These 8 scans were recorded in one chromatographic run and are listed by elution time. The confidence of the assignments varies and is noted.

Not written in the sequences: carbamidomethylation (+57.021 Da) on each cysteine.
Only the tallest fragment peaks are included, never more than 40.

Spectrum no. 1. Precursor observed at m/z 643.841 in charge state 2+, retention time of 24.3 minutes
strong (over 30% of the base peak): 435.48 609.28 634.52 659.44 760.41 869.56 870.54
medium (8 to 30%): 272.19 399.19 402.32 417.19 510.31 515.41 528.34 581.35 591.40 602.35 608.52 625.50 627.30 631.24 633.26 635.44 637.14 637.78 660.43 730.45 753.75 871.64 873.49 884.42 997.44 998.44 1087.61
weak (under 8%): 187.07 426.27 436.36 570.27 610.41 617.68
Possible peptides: {"ETGEPIGSIGAVR via the M+1 peak": 0.99}
Calculated mass: 1284.6674 Da
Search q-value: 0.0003
Peak labels:
m/z 402.32: y4
m/z 515.41: y5
m/z 602.35: y6
m/z 659.44: y7
m/z 869.56: y9
m/z 435.48: y9++
m/z 528.34: y11++
m/z 417.19: b4
m/z 627.30: b6
m/z 884.42: b9
m/z 426.27: y9-H2O++
m/z 399.19: b4-H2O
m/z 609.28: b6-H2O
m/z 634.52: prec-H2O++
m/z 610.41: b6-H2O isotope
m/z 660.43: y7 isotope
m/z 870.54: y9 isotope

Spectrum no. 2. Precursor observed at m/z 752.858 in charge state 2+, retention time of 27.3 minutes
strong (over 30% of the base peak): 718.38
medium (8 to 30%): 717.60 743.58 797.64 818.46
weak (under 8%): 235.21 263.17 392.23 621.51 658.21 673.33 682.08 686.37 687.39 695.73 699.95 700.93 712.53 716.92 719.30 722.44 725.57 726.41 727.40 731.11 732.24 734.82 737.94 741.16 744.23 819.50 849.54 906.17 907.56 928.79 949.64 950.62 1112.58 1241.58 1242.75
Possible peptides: {"YVEYMGDTGEVLK via the M+1 peak": 0.70}
Peak labels:
m/z 818.46: y8
m/z 949.64: y9
m/z 1112.58: y10
m/z 1241.58: y11
m/z 263.17: b2
m/z 392.23: b3
m/z 686.37: b5
m/z 235.21: a2
m/z 743.58: prec-H2O++
m/z 819.50: y8 isotope
m/z 950.62: y9 isotope
m/z 1242.75: y11 isotope

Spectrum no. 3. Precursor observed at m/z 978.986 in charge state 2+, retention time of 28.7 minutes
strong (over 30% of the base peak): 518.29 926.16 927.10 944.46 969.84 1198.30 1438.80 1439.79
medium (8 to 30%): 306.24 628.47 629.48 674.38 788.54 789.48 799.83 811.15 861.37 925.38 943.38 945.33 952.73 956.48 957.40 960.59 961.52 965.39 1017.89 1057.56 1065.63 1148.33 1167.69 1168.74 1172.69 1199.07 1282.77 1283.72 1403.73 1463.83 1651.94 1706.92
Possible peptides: {"LHELYQN[+0.9840]GLVNGVPDMR via the M+1 peak": 0.50, "LHELYQNGLVN[+0.9840]GVPDMR via the M+1 peak": 0.05}
Peak labels under the best match:
m/z 306.24: y2
m/z 518.29: y4
m/z 674.38: y6
m/z 788.54: y7
m/z 1057.56: y10
m/z 1172.69: y11
m/z 1463.83: y13
m/z 956.48: b8
m/z 1168.74: b10
m/z 1282.77: b11
m/z 1438.80: b13
m/z 1283.72: y12-NH3
m/z 628.47: a5
m/z 969.84: prec-H2O++
m/z 1439.79: b13 isotope

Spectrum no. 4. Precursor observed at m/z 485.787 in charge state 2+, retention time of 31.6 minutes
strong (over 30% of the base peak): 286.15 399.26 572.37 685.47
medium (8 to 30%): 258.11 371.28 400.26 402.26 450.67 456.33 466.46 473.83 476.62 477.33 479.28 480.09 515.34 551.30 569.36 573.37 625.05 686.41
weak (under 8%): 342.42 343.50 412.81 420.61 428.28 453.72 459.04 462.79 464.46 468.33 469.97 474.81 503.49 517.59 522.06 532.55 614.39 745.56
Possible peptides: {"N[+0.9840]GIIGINLR": 0.98}
Calculated mass: 969.5607 Da
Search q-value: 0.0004
Peak labels:
m/z 402.26: y3
m/z 515.34: y4
m/z 572.37: y5
m/z 685.47: y6
m/z 286.15: b3
m/z 399.26: b4
m/z 456.33: b5
m/z 569.36: b6
m/z 551.30: b6-H2O
m/z 371.28: a4
m/z 258.11: a3 or y4++
m/z 476.62: prec-H2O++
m/z 400.26: b4 isotope
m/z 573.37: y5 isotope
m/z 686.41: y6 isotope

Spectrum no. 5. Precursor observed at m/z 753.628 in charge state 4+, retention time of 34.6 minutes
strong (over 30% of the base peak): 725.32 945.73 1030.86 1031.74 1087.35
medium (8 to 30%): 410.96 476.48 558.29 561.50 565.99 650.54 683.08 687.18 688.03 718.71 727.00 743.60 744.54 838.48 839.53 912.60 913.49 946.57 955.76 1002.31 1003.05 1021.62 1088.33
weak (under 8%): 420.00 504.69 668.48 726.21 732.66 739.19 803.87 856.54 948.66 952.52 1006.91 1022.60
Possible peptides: {"LHNTADSVIGLDQEMSAIRDEIQQAQK via the M+1 peak": 0.90}
Calculated mass: 3009.4826 Da
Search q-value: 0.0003
Peak labels:
m/z 558.29: y9++
m/z 650.54: y11++
m/z 945.73: y16++
m/z 1002.31: y17++
m/z 668.48: y17+++
m/z 1030.86: y18++
m/z 1087.35: y19++
m/z 725.32: y19+++
m/z 739.19: b7
m/z 838.48: b8
m/z 420.00: b8++
m/z 476.48: b9++
m/z 504.69: b10++
m/z 561.50: b11++
m/z 683.08: b13++
m/z 856.54: b16++
m/z 948.66: b18++
m/z 955.76: b26+++
m/z 1021.62: y18-H2O++
m/z 839.53: b8 isotope

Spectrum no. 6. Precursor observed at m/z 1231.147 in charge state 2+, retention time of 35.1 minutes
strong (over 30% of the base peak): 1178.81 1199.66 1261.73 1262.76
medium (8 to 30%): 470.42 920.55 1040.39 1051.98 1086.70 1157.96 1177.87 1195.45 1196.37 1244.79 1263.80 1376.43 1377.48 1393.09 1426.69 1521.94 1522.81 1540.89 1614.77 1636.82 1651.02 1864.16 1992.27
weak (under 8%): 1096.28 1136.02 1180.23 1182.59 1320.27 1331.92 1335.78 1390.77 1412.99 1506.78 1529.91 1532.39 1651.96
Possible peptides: {"IAGAGIDVLEMEPPFPSEHPLLK via the M+1 peak": 0.90}
Calculated mass: 2459.2770 Da
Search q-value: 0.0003
Peak labels:
m/z 470.42: y4
m/z 920.55: y8
m/z 1261.73: y11
m/z 1390.77: y12
m/z 1521.94: y13
m/z 1651.02: y14
m/z 1199.66: b12
m/z 1540.89: b15
m/z 1157.96: b22++
m/z 1244.79: y11-NH3
m/z 1182.59: b12-NH3
m/z 1522.81: b15-H2O
m/z 1262.76: y11 isotope
m/z 1651.96: y14 isotope

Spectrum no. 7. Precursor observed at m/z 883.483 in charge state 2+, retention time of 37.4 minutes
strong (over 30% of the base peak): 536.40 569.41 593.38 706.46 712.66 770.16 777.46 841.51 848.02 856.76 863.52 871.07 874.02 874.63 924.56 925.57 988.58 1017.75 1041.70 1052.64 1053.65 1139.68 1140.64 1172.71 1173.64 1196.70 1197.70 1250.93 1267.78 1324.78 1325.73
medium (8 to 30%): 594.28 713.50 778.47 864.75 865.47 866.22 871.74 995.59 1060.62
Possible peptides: {"ILDVGAGSGAFALGFLEK via the M+1 peak": 0.99}
Calculated mass: 1763.9458 Da
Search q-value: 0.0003
Peak labels:
m/z 536.40: y4
m/z 593.38: y5
m/z 706.46: y6
m/z 777.46: y7
m/z 924.56: y8
m/z 995.59: y9
m/z 1052.64: y10
m/z 1139.68: y11
m/z 1196.70: y12
m/z 1267.78: y13
m/z 1324.78: y14
m/z 712.66: y15++
m/z 770.16: y16++
m/z 569.41: b6
m/z 841.51: b10
m/z 988.58: b11
m/z 1172.71: b13
m/z 874.02: prec-H2O++
m/z 594.28: y5 isotope
m/z 778.47: y7 isotope
m/z 925.57: y8 isotope
m/z 1053.65: y10 isotope
m/z 1173.64: b13 isotope
m/z 1197.70: y12 isotope
m/z 1325.73: y14 isotope

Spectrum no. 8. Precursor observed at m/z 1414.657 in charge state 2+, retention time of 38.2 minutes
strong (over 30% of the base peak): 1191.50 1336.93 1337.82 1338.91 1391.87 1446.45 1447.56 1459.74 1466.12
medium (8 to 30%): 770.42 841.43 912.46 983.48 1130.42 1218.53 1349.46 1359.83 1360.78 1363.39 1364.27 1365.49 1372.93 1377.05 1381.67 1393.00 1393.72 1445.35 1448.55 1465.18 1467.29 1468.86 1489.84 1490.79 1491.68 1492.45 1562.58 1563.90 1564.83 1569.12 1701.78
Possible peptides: {"NGAIICVAPTEEIAEEFAAACAYSNR via the M+1 peak": 0.90}
Calculated mass: 2826.2953 Da
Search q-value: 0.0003
Peak labels:
m/z 770.42: y6
m/z 841.43: y7
m/z 912.46: y8
m/z 983.48: y9
m/z 1130.42: y10
m/z 1459.74: y13
m/z 1701.78: y15

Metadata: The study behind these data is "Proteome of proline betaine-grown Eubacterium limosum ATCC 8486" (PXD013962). Material from Eubacterium limosum was analysed. Sample details: strain: ATCC 8486; material: cells; medium: defined medium with 50 mM proline betaine; treatment: growth substrate proline betaine. The enzyme used for digestion was trypsin. Data were collected on Orbitrap Fusion. Fragment tolerance: 0.5 m/z.